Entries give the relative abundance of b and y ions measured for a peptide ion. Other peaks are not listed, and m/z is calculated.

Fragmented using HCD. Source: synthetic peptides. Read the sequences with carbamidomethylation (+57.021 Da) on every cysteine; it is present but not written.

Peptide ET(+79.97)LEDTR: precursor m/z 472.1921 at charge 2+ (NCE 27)
175.119 13 <y1+>,
276.167 86 <y2+>,
311.064 7 <b2+>,
317.164 7 <y5++>,
391.194 75 <y3+>,
520.236 100 <y4+>,
633.320 27 <y5+>

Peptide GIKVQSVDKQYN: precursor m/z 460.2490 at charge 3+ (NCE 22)
133.061 86 <y1+>,
171.113 15 <b2+>,
263.671 7 <b5++>,
296.124 6 <y2+>,
307.187 10 <b6++>,
334.156 6 <y5++>,
398.276 9 <b4+>,
526.335 8 <b5+>,
542.311 12 <b10++>,
552.278 11 <y4+>,
604.817 60 <y10++>,
613.367 38 <b6+>,
623.843 26 <b11++>,
667.305 100 <y5+>,
766.373 8 <y6+>,
853.405 6 <y7+>

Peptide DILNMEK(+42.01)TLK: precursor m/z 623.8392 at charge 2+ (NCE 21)
147.113 11 <y1+>,
229.118 74 <b2+>,
260.197 5 <y2+>,
342.202 30 <b3+>,
361.245 11 <y3+>,
453.242 4 <y7++>,
456.245 13 <b4+>,
509.784 100 <y8++>,
531.350 11 <y4+>,
566.326 3 <y9++>,
587.286 8 <b5+>,
660.393 30 <y5+>,
716.328 3 <b6+>,
791.433 36 <y6+>,
886.434 3 <b7+>,
905.476 92 <y7+>,
987.482 2 <b8+>,
1018.560 64 <y8+>,
1100.566 3 <b9+>

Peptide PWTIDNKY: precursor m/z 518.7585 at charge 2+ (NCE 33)
182.081 59 <y1+>,
270.127 4 <y4++>,
284.139 100 <b2+>,
310.176 26 <y2+>,
385.187 44 <b3+>,
424.219 30 <y3+>,
428.222 4 <b7++>,
498.271 8 <b4+>,
539.246 26 <y4+>,
613.298 26 <b5+>,
652.330 20 <y5+>,
753.378 62 <y6+>,
939.457 35 <y7+>

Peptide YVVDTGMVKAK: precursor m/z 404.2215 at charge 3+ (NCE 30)
147.113 25 <y1+>,
218.150 2 <y2+>,
223.160 5 <y4++>,
263.139 36 <b2+>,
288.681 4 <y5++>,
317.191 4 <y6++>,
346.245 46 <y3+>,
362.207 2 <b3+>,
367.715 27 <y7++>,
425.229 19 <y8++>,
445.313 47 <y4+>,
474.763 31 <y9++>,
477.234 3 <b4+>,
524.297 4 <y10++>,
576.354 18 <y5+>,
633.375 49 <y6+>,
635.304 4 <b6+>,
734.423 71 <y7+>,
849.450 100 <y8+>,
948.518 8 <y9+>

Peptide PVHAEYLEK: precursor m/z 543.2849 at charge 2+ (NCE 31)
147.113 25 <y1+>,
197.128 11 <b2+>,
276.155 6 <y2+>,
334.187 8 <b3+>,
389.239 4 <y3+>,
405.224 4 <b4+>,
445.224 100 <y7++>,
494.759 18 <y8++>,
534.267 10 <b5+>,
552.303 5 <y4+>,
681.345 10 <y5+>,
697.330 9 <b6+>,
752.383 29 <y6+>,
810.414 7 <b7+>,
889.441 40 <y7+>,
939.457 8 <b8+>,
988.510 8 <y8+>

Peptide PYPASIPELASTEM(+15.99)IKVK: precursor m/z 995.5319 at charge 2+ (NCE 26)
147.113 3 <y1+>,
261.123 14 <b2+>,
429.213 12 <b4+>,
516.245 6 <b5+>,
629.329 22 <b6+>,
681.371 6 <y12++>,
781.429 3 <y14++>,
865.474 77 <y16++>,
947.006 10 <y17++>,
951.518 5 <y8+>,
1022.555 8 <y9+>,
1361.734 100 <y12+>,
1474.819 5 <y13+>,
1561.851 7 <y14+>,
1729.940 7 <y16+>

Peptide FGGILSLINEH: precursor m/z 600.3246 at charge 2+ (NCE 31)
156.077 100 <y1+>,
205.097 20 <b2+>,
262.119 64 <b3+>,
285.119 19 <y2+>,
375.203 25 <b4+>,
399.162 31 <y3+>,
413.227 2 <y7++>,
488.287 4 <b5+>,
512.246 24 <y4+>,
575.319 2 <b6+>,
625.330 21 <y5+>,
712.362 67 <y6+>,
825.446 72 <y7+>,
938.531 3 <y8+>,
995.552 9 <y9+>,
1052.573 14 <y10+>

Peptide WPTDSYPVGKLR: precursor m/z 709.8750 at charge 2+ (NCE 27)
175.119 8 <y1+>,
284.139 9 <b2+>,
288.203 6 <y2+>,
335.224 3 <y6++>,
385.187 8 <b3+>,
416.756 3 <y7++>,
473.319 8 <y4+>,
500.214 8 <b4+>,
517.785 3 <y9++>,
568.309 18 <y10++>,
572.388 3 <y5+>,
587.246 3 <b5+>,
616.835 100 <y11++>,
750.309 6 <b6+>,
832.504 15 <y7+>,
919.536 20 <y8+>,
1034.563 15 <y9+>,
1135.611 31 <y10+>,
1232.663 18 <y11+>,
1244.631 7 <b11+>

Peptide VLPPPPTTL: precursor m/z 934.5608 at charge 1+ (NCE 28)
407.265 2 <b4+>,
528.303 16 <y5+>,
625.356 15 <y6+>,
722.408 100 <y7+>

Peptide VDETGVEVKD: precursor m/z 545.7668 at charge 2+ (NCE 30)
215.103 100 <b2+>,
262.140 55 <y2+>,
344.145 25 <b3+>,
361.208 36 <y3+>,
490.251 22 <y4+>,
646.341 50 <y6+>,
730.325 9 <b7+>,
747.388 63 <y7+>,
876.431 74 <y8+>,
991.458 90 <y9+>